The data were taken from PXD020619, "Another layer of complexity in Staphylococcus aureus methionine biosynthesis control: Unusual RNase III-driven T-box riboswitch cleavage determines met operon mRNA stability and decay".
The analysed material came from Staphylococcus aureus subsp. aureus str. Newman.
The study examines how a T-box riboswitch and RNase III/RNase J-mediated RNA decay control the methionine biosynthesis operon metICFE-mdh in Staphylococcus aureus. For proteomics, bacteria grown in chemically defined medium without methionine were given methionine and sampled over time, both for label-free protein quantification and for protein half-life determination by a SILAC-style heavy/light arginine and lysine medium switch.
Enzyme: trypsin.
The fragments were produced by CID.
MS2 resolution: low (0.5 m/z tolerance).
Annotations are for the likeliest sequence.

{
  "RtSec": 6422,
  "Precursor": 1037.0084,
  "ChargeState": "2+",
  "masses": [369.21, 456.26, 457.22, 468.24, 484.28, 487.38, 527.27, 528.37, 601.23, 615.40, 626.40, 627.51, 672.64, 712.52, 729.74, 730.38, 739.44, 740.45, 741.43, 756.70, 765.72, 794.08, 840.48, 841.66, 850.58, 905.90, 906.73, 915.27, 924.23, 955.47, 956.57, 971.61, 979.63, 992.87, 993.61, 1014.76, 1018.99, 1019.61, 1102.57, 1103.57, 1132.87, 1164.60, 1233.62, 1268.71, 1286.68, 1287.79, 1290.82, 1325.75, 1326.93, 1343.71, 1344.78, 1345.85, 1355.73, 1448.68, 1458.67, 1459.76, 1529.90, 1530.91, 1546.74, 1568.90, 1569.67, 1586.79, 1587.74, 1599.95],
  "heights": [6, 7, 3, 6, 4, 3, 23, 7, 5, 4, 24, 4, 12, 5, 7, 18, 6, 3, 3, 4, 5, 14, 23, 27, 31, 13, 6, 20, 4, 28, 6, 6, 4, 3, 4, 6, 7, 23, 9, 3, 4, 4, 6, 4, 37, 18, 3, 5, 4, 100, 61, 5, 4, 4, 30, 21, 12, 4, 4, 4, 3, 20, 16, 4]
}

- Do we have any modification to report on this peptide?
  No modification to report.

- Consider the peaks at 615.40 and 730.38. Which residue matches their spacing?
  The difference is 114.98, which corresponds to aspartate (D), residue mass 115.03.

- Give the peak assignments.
  m/z 369.21: y3
m/z 456.26: y4
m/z 527.27: y5
m/z 626.40: y6
m/z 739.44: y7
m/z 840.48: y8
m/z 955.47: y9
m/z 1102.57: y10
m/z 1286.68: y12
m/z 1343.71: y13
m/z 672.64: y13++
m/z 1458.67: y14
m/z 1529.90: y15
m/z 1586.79: y16
m/z 794.08: y16++
m/z 850.58: y17++
m/z 915.27: y18++
m/z 487.38: b4
m/z 615.40: b6
m/z 730.38: b7
m/z 1233.62: b12
m/z 1546.74: b15
m/z 1268.71: y12-H2O
m/z 1325.75: y13-H2O
m/z 1568.90: y16-H2O
m/z 841.66: y17-H2O++
m/z 905.90: y18-H2O++
m/z 528.37: y5 iso1
m/z 627.51: y6 iso1
m/z 740.45: y7 iso1
m/z 956.57: y9 iso1
m/z 1103.57: y10 iso1
m/z 1287.79: y12 iso1
m/z 1326.93: y13-H2O iso1
m/z 1344.78: y13 iso1
m/z 1459.76: y14 iso1
m/z 1530.91: y15 iso1
m/z 1587.74: y16 iso1

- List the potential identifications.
  MLELGADGPSFDTIVASGHR - high

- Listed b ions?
  b4, b6, b7, b12 and b15.